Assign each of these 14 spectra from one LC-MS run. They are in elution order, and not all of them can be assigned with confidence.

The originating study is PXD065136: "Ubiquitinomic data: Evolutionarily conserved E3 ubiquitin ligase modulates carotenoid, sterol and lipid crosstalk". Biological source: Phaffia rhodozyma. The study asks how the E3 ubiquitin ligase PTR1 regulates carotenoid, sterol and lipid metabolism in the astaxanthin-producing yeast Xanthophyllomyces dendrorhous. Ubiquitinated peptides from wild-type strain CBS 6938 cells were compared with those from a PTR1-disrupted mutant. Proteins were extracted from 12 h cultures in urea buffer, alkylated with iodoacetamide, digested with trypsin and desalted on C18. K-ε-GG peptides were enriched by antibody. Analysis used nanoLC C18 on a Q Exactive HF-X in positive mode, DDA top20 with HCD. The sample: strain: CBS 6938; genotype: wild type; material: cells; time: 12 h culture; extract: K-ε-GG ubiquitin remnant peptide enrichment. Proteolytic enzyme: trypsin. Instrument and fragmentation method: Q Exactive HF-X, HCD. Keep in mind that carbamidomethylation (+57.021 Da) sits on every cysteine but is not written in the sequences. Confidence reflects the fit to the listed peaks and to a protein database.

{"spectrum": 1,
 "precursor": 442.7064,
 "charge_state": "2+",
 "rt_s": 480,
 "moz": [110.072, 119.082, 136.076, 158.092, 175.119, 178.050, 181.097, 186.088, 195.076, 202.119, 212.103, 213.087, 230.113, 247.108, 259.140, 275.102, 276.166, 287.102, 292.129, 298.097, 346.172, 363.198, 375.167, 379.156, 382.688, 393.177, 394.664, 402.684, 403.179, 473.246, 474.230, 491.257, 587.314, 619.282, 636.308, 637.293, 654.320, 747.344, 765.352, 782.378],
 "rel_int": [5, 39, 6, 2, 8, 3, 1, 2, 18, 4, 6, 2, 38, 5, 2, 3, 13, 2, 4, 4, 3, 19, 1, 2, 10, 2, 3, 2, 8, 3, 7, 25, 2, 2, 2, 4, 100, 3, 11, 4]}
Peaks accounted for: 175.119 is y1; 276.166 is y2; 587.314 is y5; 747.344 is y6; 298.097 is b2; 158.092 is y1-NH3; 259.140 is y2-NH3; 379.156 is b3-H2O; 110.072 is imm H
First choice: HCVPDTR (90%)
PTMs: only the fixed ones
Taxon: Phaffia rhodozyma
Order not shown by the fragments: V3-D5

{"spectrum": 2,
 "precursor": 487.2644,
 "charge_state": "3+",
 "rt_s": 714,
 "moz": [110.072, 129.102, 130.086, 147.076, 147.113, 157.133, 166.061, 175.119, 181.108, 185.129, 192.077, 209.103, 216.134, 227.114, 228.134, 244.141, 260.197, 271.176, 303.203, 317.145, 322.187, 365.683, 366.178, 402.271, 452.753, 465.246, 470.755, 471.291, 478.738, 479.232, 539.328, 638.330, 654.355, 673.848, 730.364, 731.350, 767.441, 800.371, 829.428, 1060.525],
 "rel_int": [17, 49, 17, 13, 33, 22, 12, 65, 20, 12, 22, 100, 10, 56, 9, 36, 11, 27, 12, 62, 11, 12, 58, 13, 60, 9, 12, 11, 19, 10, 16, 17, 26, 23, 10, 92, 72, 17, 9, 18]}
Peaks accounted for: 147.113 is y1; 260.197 is y2; 1060.525 is y8; 638.330 is y10 2+; 673.848 is y11 2+; 185.129 is b2; 129.102 is y1-H2O; 130.086 is y1-NH3; 157.133 is a2
First choice: LASKDDEAK(gg)QIK (90%)
PTMs: a diglycine remnant of ubiquitin on K9
Taxon: Phaffia rhodozyma
Order not shown by the fragments: S3-K4, D5-Q10

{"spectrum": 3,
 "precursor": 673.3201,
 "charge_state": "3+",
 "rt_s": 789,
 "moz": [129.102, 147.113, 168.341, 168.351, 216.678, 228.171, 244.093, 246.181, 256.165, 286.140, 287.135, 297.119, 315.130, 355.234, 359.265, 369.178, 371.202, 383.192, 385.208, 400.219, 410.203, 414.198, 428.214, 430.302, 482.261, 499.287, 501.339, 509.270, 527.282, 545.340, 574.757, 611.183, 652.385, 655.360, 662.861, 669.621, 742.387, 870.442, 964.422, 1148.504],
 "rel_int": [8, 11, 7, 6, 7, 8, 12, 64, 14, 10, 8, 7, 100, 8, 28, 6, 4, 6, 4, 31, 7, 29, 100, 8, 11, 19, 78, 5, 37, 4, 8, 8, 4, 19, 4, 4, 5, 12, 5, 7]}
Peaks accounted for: 147.113 is y1; 964.422 is y10; 1148.504 is y12; 574.757 is y12 2+; 742.387 is b8; 870.442 is b9; 129.102 is y1-H2O
First choice: GATSRPTAQPSGSSESSGPEK (60%)

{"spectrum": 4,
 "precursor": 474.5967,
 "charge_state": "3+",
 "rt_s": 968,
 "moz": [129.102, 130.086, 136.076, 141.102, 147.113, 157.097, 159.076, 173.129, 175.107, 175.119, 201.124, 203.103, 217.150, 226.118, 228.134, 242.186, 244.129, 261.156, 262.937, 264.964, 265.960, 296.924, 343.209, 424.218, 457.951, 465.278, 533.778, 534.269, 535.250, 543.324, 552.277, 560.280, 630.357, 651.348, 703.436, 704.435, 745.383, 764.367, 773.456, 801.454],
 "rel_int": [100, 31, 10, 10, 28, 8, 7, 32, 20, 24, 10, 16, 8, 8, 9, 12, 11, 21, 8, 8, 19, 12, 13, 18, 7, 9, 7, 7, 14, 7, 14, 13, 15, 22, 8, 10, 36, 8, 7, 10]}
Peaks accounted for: 147.113 is y1; 261.156 is y2; 424.218 is y3; 552.277 is y4; 651.348 is y5; 242.186 is b2; 129.102 is y1-H2O; 130.086 is y1-NH3; 244.129 is y2-NH3; 534.269 is y4-H2O; 535.250 is y4-NH3; 136.076 is imm Y
First choice: LKADTK(gg)VQYNK (90%); else LK(gg)ADTKVQYNK (10%)
The doubt is over which residue is modified.
PTMs: a diglycine remnant of ubiquitin on K6
Taxon: Phaffia rhodozyma
Order not shown by the fragments: L1-K2, A3-K6

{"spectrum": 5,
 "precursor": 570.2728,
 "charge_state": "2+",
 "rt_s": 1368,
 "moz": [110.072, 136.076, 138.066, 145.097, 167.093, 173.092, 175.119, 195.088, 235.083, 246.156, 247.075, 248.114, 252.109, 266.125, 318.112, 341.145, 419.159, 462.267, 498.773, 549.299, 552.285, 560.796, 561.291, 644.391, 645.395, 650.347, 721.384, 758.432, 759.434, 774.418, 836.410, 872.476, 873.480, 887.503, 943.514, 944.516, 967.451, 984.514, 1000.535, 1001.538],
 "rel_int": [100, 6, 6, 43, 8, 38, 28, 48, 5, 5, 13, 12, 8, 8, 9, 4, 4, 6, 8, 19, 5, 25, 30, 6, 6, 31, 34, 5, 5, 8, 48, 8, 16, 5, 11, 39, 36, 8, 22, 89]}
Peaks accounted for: 175.119 is y1; 462.267 is y4; 549.299 is y5; 650.347 is y6; 721.384 is y7; 836.410 is y8; 967.451 is y9; 173.092 is b2; 419.159 is b4; 145.097 is a2; 318.112 is internal AMD
First choice: TAMDATSTSVR (99%)
PTMs: none
Taxon: Phaffia rhodozyma
Order not shown by the fragments: T1-A2, T8-V10

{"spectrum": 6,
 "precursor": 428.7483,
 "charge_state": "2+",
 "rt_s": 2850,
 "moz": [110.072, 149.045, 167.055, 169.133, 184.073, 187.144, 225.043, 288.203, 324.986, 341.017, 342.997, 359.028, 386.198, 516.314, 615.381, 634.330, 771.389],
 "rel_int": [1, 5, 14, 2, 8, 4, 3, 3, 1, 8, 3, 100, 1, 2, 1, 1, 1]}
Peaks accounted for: 288.203 is y2; 516.314 is y4; 615.381 is y5; 386.198 is y3-NH3
First choice: SGPVIDIR (90%)
PTMs: none
Taxon: Phaffia rhodozyma
Order not shown by the fragments: S1-P3, I5-D6, I7-R8

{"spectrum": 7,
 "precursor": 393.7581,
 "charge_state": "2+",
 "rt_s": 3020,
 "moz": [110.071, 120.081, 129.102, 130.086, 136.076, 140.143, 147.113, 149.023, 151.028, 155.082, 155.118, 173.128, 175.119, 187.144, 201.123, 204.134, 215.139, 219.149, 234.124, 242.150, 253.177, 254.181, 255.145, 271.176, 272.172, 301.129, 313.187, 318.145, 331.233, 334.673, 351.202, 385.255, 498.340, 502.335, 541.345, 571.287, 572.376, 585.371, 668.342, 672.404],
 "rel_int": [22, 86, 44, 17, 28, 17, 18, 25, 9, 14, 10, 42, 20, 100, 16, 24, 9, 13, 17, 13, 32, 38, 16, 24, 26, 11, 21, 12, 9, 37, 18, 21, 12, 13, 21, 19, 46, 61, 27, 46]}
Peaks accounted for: 147.113 is y1; 331.233 is y3; 572.376 is y5; 215.139 is b2; 129.102 is y1-H2O; 130.086 is y1-NH3; 187.144 is a2
First choice: TILQAIK (75%)
Further peaks fit a co-eluting peptide: LSSLLPR (2+, m/z 393.25): 175.119 is y1; 201.123 is b2; 272.172 is y2; 385.255 is y3; 498.340 is y4; 585.371 is y5; 672.404 is y6

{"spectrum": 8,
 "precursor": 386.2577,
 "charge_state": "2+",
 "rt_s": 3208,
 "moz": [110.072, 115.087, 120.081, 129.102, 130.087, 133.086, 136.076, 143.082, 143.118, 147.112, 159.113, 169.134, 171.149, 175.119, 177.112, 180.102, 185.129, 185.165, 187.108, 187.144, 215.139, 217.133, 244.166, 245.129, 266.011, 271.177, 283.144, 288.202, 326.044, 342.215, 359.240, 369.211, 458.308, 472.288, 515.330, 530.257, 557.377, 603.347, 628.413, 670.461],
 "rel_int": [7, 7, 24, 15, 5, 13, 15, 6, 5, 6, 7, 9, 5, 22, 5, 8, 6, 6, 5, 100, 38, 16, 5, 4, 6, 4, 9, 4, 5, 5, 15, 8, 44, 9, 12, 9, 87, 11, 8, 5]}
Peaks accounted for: 175.119 is y1; 288.202 is y2; 359.240 is y3; 458.308 is y4; 557.377 is y5; 670.461 is y6; 215.139 is b2; 271.177 is y2-NH3; 342.215 is y3-NH3; 187.144 is a2; 185.129 is internal AL
First choice: TLVVALR (99%)
PTMs: none
Taxon: Phaffia rhodozyma
Order not shown by the fragments: none

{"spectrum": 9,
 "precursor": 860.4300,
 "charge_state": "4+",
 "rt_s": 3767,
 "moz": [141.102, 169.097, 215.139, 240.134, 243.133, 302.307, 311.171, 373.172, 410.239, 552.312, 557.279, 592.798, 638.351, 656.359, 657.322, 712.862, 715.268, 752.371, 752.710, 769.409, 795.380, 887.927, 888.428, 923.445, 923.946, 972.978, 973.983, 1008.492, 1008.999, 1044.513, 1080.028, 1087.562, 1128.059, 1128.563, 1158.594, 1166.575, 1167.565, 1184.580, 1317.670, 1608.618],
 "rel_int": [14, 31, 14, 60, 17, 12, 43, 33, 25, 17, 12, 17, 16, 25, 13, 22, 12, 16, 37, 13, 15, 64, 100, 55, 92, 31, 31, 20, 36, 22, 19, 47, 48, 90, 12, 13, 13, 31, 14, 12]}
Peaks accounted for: 1087.562 is y9; 1158.594 is y10; 795.380 is y15 2+; 887.927 is y18 2+; 923.445 is y19 2+; 972.978 is y20 2+; 1008.492 is y21 2+; 1128.059 is y24 2+; 752.371 is y24 3+; 243.133 is b2; 656.359 is b6; 1184.580 is b14; 638.351 is b6-H2O; 1166.575 is b14-H2O; 1167.565 is b14-NH3; 215.139 is a2; 240.134 is internal AAP; 311.171 is internal AAPA; 410.239 is internal PAAAV; 752.710 is y24 3+ isotope; 888.428 is y18 2+ isotope; 923.946 is y19 2+ isotope; 1008.999 is y21 2+ isotope; 1128.563 is y24 2+ isotope
First choice: ELLSNVGSGAGGAAPAAAVAGGASADASAPAEEKKEEK (90%)
PTMs: none
Taxon: Phaffia rhodozyma
Order not shown by the fragments: E1-L2, L3-V6, G7-A14, P15-A17, G21-A23, S24-S28, P30-K38

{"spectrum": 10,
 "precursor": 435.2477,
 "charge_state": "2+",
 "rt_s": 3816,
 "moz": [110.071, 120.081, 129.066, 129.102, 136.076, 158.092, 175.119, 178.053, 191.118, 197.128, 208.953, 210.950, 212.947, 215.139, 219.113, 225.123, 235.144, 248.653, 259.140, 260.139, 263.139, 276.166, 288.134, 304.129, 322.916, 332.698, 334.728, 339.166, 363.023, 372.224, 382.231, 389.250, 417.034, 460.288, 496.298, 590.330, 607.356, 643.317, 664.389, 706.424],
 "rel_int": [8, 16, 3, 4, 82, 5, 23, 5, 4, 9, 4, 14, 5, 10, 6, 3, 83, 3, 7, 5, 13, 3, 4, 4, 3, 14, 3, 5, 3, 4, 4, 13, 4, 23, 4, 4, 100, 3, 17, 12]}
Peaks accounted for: 175.119 is y1; 276.166 is y2; 389.250 is y3; 460.288 is y4; 607.356 is y5; 706.424 is y6; 263.139 is b2; 158.092 is y1-NH3; 259.140 is y2-NH3; 372.224 is y3-NH3; 590.330 is y5-NH3; 235.144 is a2; 191.118 is internal FA-CO; 197.128 is internal IT-H2O; 215.139 is internal IT; 219.113 is internal FA; 120.081 is imm F; 136.076 is imm Y
First choice: YVFAITR (99%)
PTMs: none
Taxon: Phaffia rhodozyma
Order not shown by the fragments: none

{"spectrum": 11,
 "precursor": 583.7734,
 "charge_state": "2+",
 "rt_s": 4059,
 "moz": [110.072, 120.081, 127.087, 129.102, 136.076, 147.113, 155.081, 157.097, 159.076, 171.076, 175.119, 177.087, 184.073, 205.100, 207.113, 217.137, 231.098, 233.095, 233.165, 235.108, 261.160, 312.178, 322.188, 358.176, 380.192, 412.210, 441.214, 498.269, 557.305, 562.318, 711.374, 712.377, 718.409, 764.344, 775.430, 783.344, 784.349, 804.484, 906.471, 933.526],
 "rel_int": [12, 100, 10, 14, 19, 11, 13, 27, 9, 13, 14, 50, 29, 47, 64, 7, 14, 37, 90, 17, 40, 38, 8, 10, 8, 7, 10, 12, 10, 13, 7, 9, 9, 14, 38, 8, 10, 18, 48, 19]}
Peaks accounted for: 177.087 is y2; 764.344 is y7; 233.095 is b2; 159.076 is y2-H2O; 205.100 is a2; 136.076 is imm Y
First choice: TMLGPPYTESA (90%)
PTMs: none
Taxon: Phaffia rhodozyma
Order not shown by the fragments: T1-M2, L3-G4, P5-E9, S10-A11

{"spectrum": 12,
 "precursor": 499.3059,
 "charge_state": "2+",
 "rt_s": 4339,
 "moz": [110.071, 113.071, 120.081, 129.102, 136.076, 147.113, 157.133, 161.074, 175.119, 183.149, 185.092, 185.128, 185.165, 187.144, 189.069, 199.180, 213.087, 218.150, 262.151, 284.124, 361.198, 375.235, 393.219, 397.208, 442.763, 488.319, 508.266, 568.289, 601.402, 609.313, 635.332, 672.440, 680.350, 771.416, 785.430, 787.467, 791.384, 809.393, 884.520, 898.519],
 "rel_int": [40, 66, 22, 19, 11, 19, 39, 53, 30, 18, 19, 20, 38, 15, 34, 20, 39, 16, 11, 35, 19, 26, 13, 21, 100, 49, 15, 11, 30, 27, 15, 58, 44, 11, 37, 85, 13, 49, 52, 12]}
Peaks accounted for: 175.119 is y1; 262.151 is y2; 375.235 is y3; 488.319 is y4; 601.402 is y5; 672.440 is y6; 787.467 is y7; 884.520 is y8; 442.763 is y8 2+; 397.208 is b4; 183.149 is a2; 284.124 is internal PDA
First choice: IPDALLISR (99%)
PTMs: none
Order not shown by the fragments: none
Further peaks fit a co-eluting peptide: GMEATFWR (2+, m/z 499.23): 189.069 is b2; 361.198 is y2; 508.266 is y3; 609.313 is y4; 680.350 is y5; 809.393 is y6

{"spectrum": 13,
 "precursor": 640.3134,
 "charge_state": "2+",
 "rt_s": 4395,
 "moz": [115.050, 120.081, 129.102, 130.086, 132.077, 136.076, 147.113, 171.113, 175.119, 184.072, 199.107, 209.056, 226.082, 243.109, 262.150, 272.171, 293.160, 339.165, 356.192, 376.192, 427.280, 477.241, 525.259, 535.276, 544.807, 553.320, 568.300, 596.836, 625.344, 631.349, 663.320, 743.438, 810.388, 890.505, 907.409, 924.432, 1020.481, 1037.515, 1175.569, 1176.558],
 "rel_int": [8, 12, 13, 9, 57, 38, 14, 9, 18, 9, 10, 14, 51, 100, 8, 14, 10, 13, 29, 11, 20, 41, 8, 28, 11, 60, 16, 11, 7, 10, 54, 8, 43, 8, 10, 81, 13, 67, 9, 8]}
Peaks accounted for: 175.119 is y1; 262.150 is y2; 376.192 is y3; 477.241 is y4; 663.320 is y5; 810.388 is y6; 924.432 is y7; 1037.515 is y8; 243.109 is b2; 356.192 is b3; 907.409 is y7-NH3; 1020.481 is y8-NH3; 226.082 is b2-NH3; 339.165 is b3-NH3; 120.081 is imm F
First choice: NQLNFWTNSR (99%)
PTMs: none
Taxon: Phaffia rhodozyma
Order not shown by the fragments: N1-Q2

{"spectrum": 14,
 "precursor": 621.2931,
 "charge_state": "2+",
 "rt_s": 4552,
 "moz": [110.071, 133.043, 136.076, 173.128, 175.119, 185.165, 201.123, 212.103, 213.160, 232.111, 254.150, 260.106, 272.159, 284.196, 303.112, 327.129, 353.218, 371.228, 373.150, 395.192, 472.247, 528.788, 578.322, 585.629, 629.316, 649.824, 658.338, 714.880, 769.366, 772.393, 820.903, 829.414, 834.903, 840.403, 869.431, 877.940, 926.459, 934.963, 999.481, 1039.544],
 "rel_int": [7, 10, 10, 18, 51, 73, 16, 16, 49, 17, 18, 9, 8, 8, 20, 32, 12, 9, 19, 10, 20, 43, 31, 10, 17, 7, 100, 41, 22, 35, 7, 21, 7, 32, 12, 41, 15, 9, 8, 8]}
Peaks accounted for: 175.119 is y1; 769.366 is y7; 840.403 is y8; 303.112 is b3
First choice: MGNVASAMASFR (90%)
PTMs: none
Taxon: Phaffia rhodozyma
Order not shown by the fragments: M1-N3, S6-F11